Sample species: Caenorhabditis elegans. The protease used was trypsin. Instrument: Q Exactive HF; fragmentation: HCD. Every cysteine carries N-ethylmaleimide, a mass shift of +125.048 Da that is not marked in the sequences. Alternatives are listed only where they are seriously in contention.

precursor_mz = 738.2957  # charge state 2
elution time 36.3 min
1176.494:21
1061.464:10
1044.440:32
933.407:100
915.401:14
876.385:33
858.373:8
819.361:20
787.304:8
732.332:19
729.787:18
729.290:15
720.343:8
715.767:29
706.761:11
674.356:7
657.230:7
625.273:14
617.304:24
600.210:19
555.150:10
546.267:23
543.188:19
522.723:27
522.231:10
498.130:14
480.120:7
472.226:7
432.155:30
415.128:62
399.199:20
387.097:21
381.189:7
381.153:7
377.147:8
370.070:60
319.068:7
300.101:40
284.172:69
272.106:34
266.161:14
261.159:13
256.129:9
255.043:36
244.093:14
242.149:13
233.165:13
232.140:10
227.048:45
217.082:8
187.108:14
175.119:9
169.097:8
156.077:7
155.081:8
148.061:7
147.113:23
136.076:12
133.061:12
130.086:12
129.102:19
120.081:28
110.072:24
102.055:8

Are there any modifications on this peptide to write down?
No modification to report.

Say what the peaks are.
147.113 is y1 | 284.172 is y2 | 399.199 is y3 | 546.267 is y4 | 617.304 is y5 | 732.332 is y6 | 819.361 is y7 | 876.385 is y8 | 933.407 is y9 | 1061.464 is y10 | 1176.494 is y11 | 300.101 is b2 | 415.128 is b3 | 543.188 is b4 | 600.210 is b5 | 657.230 is b6 | 129.102 is y1-H2O | 130.086 is y1-NH3 | 266.161 is y2-H2O | 381.189 is y3-H2O | 858.373 is y8-H2O | 915.401 is y9-H2O | 1044.440 is y10-NH3 | 522.231 is y10-H2O^2 | 522.723 is y10-NH3^2 | 272.106 is a2 | 729.290 is p-H2O^2 | 729.787 is p-NH3^2 | 244.093 is DQ internal | 110.072 is immonium H | 120.081 is immonium F

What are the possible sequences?
#1 CADQGGSDAFDHK 99%

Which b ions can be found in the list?
b2, b3, b4, b5 and b6.